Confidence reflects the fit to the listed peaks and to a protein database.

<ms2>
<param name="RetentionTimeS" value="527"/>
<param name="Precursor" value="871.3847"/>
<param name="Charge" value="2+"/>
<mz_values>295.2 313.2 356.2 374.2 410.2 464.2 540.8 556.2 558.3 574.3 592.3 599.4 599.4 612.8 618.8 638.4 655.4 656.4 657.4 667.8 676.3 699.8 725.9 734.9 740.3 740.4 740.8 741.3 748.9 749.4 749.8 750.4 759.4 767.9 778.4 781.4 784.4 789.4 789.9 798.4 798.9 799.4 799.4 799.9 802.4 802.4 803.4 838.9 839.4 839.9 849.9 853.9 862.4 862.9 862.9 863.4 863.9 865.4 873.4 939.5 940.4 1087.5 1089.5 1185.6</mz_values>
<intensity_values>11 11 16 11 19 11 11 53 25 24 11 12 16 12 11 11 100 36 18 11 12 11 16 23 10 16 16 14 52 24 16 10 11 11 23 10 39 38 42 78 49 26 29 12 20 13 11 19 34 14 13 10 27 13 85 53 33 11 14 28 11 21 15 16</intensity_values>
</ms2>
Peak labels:
313.2,b3-H2O
356.2,y3-H2O
374.2,y3
556.2,b5-H2O
558.3,y5
574.3,b5
638.4,y6-NH3
655.4,y6
656.4,y6 isotope
734.9,y13 2+
748.9,b13 2+
778.4,y14 2+
798.4,b14 2+
802.4,y7
862.4,p-H2O 2+
939.5,y8
1087.5,b9
Matches:
1) WSGENTQHM[Oxidation]PPSQVQ (firm)
Theoretical neutral mass: 1740.7526 Da
Matched intensity: 38%
Bond coverage: 10 of 14
Species: Saccharomyces cerevisiae
Cleavage: one end was not made by the enzyme
Residues whose order the peaks leave open: G3-N5, T6-Q7, P11-S12

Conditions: Sampled organism(s): Saccharomyces cerevisiae. Digest: trypsin. Fragment masses are of low resolution, good to about 0.5 m/z.